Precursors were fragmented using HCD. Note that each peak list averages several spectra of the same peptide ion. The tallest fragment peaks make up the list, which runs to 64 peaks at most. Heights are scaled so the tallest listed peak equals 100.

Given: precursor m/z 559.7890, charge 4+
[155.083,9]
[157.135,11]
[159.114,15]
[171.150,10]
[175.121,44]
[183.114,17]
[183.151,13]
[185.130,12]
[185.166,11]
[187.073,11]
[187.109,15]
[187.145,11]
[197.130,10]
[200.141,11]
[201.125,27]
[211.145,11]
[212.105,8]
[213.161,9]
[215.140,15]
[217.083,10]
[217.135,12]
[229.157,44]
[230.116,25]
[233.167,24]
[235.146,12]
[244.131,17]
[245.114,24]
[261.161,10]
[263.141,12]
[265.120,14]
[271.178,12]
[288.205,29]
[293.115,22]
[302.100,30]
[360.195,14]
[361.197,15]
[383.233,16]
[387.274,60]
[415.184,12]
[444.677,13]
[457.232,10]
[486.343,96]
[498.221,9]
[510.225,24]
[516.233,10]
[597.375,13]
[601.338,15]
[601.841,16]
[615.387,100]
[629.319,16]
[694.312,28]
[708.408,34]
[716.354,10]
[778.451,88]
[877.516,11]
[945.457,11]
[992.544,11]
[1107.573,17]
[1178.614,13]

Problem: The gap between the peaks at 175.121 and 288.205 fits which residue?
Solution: A gap of 113.084 fits leucine or isoleucine (L/I), residue mass 113.084.

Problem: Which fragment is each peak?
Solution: int(LA-CO) at 157.135, y1 at 175.121, int(LA) at 185.130, int(VL-CO) at 185.166, int(AD) at 187.073, a2 at 201.125, int(TQ-H2O) at 212.105, int(VL) at 213.161, int(DT) at 217.083, int(TQ) at 230.116, int(VY-CO) at 235.146, int(VY) at 263.141, int(YE-CO) at 265.120, y2-NH3 at 271.178, y2 at 288.205, int(YE) at 293.115, int(ADD) at 302.100, y3 at 387.274, int(LADD) at 415.184, b4 at 457.232, y4 at 486.343, y5-H2O at 597.375, y5 at 615.387, b6 at 629.319, b7 at 716.354, y6 at 778.451, y7 at 877.516, b9 at 945.457, y8 at 992.544, y9 at 1107.573, y10 at 1178.614

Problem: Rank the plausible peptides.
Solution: LDLDTASTQLADDVYEVVLR
Conf.: 99%